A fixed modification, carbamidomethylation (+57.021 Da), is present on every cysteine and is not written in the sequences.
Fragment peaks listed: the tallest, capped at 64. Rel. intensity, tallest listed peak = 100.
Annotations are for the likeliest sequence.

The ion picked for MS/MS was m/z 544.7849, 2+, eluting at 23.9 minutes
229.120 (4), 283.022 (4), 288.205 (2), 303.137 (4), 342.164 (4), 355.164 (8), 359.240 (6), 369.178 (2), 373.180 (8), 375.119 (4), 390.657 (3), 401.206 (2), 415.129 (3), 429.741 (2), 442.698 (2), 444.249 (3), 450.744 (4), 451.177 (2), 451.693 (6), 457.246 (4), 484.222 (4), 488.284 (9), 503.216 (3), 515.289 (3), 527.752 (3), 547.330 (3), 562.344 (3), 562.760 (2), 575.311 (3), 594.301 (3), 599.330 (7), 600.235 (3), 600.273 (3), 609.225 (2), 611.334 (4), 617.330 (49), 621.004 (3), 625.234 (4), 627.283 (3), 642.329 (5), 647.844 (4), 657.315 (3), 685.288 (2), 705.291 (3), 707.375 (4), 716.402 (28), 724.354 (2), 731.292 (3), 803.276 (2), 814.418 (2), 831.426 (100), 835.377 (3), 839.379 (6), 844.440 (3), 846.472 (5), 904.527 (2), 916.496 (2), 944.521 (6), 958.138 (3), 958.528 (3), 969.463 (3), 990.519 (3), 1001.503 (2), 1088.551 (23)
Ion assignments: 288.205 is y2; 359.240 is y3; 488.284 is y4; 617.330 is y5; 716.402 is y6; 831.426 is y7; 944.521 is y8; 373.180 is b4; 599.330 is y5-H2O; 355.164 is b4-H2O; 229.120 is internal-LD
Leading candidate: SGLDVEEAIR (firm)
Molecular formula: C45H77N13O18
Calculated mass: 1087.5510 Da
Matched intensity: 55%
Cleavages seen: 7 of 9
Residues whose order the peaks leave open: S1-G2, I9-R10

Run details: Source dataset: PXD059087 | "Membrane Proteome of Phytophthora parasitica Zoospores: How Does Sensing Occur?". The analysed material came from Phytophthora nicotianae. Sample details: material: zoospore flagella membrane fraction; time: zoospore stage; medium: V8 liquid medium, then 2% water agar for 7 days, zoospores released in water; extract: membrane-enriched (Mem-PER), SDS-PAGE gel band in-gel tryptic digest. Proteins were proteolysed with trypsin. MS used: timsTOF Pro.